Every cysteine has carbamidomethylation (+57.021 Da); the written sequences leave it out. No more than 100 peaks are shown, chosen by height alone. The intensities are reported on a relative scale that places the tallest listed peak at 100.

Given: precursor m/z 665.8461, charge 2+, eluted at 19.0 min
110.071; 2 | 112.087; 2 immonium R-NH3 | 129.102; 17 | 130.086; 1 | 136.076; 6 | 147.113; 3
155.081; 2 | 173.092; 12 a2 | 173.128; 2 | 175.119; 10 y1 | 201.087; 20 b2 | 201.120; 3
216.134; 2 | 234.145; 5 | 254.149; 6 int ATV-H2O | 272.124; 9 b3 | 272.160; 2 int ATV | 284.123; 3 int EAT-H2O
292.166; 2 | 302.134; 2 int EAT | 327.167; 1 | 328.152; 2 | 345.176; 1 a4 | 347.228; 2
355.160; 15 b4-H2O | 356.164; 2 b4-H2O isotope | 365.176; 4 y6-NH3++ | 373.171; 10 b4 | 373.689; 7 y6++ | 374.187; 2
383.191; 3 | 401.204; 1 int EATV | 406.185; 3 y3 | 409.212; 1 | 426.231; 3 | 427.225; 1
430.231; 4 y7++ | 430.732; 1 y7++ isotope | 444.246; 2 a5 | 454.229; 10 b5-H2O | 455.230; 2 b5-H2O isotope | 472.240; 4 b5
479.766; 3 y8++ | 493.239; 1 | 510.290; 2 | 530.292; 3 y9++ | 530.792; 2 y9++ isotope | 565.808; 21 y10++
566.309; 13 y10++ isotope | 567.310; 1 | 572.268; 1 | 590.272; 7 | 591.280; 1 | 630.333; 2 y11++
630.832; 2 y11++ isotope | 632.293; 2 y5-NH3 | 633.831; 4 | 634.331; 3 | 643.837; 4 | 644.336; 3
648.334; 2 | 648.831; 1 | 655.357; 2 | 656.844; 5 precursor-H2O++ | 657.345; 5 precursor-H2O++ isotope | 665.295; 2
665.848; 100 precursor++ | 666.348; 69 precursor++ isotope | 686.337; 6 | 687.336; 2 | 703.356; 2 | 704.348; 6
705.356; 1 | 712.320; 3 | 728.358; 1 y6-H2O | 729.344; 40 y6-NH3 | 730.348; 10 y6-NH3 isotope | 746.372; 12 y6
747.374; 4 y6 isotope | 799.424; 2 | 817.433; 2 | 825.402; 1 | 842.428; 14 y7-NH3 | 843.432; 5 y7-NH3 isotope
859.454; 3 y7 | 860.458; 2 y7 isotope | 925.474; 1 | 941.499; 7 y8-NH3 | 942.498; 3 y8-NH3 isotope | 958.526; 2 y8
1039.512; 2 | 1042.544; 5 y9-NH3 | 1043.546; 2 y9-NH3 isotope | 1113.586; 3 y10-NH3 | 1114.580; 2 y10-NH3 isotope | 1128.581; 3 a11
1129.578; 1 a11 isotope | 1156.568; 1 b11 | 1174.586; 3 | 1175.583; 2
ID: AEATVIPSRCAR
Estimated probability: 0.99
Alternative assignments: n/a
Modified residues: only the fixed ones; Formula: C54H95N19O18S; Calculated mass: 1329.6823 Da; Precursor error: -3.5 ppm; Matched intensity: 79%; Precursor neutral mass: 1329.678 Da

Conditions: Experimental condition: run type: standard. For these spectra the fragmentation method was HCD. Material: synthetic peptides.